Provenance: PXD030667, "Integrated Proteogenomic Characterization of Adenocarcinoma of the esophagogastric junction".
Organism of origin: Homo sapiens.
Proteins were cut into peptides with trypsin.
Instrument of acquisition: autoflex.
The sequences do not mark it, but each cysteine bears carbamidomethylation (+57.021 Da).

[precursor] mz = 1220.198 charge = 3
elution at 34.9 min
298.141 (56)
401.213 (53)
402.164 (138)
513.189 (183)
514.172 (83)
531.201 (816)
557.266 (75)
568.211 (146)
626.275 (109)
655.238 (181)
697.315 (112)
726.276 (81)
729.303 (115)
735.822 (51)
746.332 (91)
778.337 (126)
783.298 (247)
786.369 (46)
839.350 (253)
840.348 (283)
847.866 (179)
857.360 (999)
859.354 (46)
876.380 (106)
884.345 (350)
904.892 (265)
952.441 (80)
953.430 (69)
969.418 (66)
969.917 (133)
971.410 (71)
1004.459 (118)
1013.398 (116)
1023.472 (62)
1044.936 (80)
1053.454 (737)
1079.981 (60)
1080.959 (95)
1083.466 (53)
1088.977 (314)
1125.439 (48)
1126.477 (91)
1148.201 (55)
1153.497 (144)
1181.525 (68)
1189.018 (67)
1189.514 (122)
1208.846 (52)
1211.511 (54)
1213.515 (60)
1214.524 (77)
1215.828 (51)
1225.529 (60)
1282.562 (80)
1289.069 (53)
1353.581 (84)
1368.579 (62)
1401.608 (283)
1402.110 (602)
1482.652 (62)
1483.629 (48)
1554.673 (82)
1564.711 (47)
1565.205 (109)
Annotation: y3+ 401.213; y4+ 568.211; y5+ 655.238; y6+ 726.276; y7+ 783.298; y8+ 884.345; y9+ 1013.398; y10+ 1126.477; y12+ 1368.579; y15++ 847.866; y16++ 876.380; y17++ 904.892; y18++ 969.418; y20++ 1053.454; y21++ 1088.977; y22++ 1153.497; y23++ 1189.018; y27++ 1401.608; y30++ 1564.711; b4+ 402.164; b5+ 531.201; b7+ 729.303; b8+ 857.360; b10+ 1083.466; b11+ 1211.511; b12+ 1282.562; b13+ 1353.581; b14+ 1482.652; y5-H3PO4+ 557.266; y8-H3PO4+ 786.369; y20-H3PO4++ 1004.459; y20-NH3++ 1044.936; y21-H2O++ 1079.981; b5-H2O+ 513.189; b5-NH3+ 514.172; b8-H2O+ 839.350; b8-NH3+ 840.348; parent-NH3+++ 1214.524; int. AEP 298.141; int. PEQAAE 626.275; y18++ iso1 969.917; y23++ iso1 1189.514; y27++ iso1 1402.110; y30++ iso1 1565.205
Ranking:
  DSQAEPTQPEQAAEAPAEGGPQTNQLETGASS[Phospho]PER, probability 98%
PTMs: phosphorylation on S32; Molecular formula: C145H229N44O65P; Calculated mass: 3657.5704 Da; Cleavages seen: 23 of 34; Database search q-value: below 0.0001; Residues whose order the peaks leave open: D1-A4, P6-T7, P9-E10, P16-A17, P21-T23, N24-Q25, P33-R35